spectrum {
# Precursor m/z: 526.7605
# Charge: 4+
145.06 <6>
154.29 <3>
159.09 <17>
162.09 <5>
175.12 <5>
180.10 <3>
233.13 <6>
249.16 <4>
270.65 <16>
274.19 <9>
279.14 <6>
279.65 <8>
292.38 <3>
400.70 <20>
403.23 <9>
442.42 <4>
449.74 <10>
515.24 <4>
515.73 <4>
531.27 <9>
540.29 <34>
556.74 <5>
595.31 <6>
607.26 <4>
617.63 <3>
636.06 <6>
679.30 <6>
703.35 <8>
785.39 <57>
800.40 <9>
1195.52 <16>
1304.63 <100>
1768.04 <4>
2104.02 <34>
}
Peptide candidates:
  RREDLDIYQDPYHEVR (99%)
Formula: C91H138N28O30 | Calculated mass: 2103.0134 Da | Precursor error: -0.2 ppm | Explained intensity: 75% | Species: Caenorhabditis elegans | Observed mass: 2103.013 Da
Peak assignments: 1304.63: b10, 785.39: b6, 540.29: y4, 2104.02: parent, 400.70: y6²⁺, 270.65: y4²⁺, 449.74: b7²⁺, 403.23: y3, 800.40: y6, 274.19: y2, 531.27: b8²⁺, 703.35: y5, 595.31: b9²⁺, 279.14: b4²⁺, 175.12: y1

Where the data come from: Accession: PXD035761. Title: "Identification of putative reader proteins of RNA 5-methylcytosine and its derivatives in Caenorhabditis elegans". Material from Caenorhabditis elegans was analysed. The sample: material: whole worm lysate, RNA bait pulldown; time: gravid adult; medium: NGM plates with E. coli HB101. The protein sample was treated with trypsin for digestion. The instrument was Q Exactive. Where isotope peaks gave a fragment's charge, it was converted to its singly charged m/z.